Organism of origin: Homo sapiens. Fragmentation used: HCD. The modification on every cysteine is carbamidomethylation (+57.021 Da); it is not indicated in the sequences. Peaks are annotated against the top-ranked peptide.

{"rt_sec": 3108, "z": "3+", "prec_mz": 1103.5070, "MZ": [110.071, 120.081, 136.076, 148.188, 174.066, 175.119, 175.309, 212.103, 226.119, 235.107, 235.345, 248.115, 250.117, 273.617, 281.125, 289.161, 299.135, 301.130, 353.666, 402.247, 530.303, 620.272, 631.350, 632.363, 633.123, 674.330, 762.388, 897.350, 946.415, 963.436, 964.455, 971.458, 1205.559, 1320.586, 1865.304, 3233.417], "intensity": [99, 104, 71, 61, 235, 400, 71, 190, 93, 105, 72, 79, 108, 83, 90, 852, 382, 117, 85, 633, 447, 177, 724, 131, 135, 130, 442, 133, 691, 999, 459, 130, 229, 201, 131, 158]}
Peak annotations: 175.119 y1 +R, 289.161 y2 +N, 402.247 y3 +I, 530.303 y4 +Q, 631.350 y5 +T, 235.107 b2 +SF, 620.272 b6, 1205.559 b11, 971.458 y16-H2O^2, 212.103 internal PN, 226.119 internal PQ, 281.125 internal SPN-H2O, 299.135 internal SPN, 120.081 imm(F)
Peptide: SFSPNSPQFNVSGPGLLEEDNQWM[+15.9949]TQINR
Confidence: 70%
Runners-up: SFSPNSPQFNVSGPGLLEEDNQW[+15.9949]MTQINR, probability 20%
The doubt is over which residue is modified.
Taxon: Homo sapiens